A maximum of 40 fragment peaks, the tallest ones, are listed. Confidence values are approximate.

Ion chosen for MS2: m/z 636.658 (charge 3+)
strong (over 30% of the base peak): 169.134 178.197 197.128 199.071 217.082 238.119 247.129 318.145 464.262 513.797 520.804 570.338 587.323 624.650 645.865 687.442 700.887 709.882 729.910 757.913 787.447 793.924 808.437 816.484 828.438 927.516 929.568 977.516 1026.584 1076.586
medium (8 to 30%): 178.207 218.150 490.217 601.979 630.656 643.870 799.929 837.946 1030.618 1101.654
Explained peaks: 217.082 y2-H2O; 318.145 b3-H2O; 490.217 y5; 630.656 p-H2O(3+); 700.887 b13-H2O(2+); 709.882 b13(2+); 793.924 b15(2+); 828.438 b16-H2O(2+)
Sequences that fit:
* STFLDKSKIETPAPASES (prob. 60%)
Observed mass: 1906.952 Da
Likely co-fragmented peptide: GSM[Oxidation]TNNGQATIEVELKKA [z=3] - 218.150 y2; 687.442 y6; 816.484 y7; 929.568 y8; 1030.618 y9; 1101.654 y10

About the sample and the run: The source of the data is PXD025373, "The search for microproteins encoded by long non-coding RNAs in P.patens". The sample analysed here came from Physcomitrium patens. The sample: material: gametophore; extract: endogenous peptides. Keep in mind that nobody digested this sample with a protease before measuring it. Spectra were acquired by HCD fragmentation; the instrument was Q Exactive HF.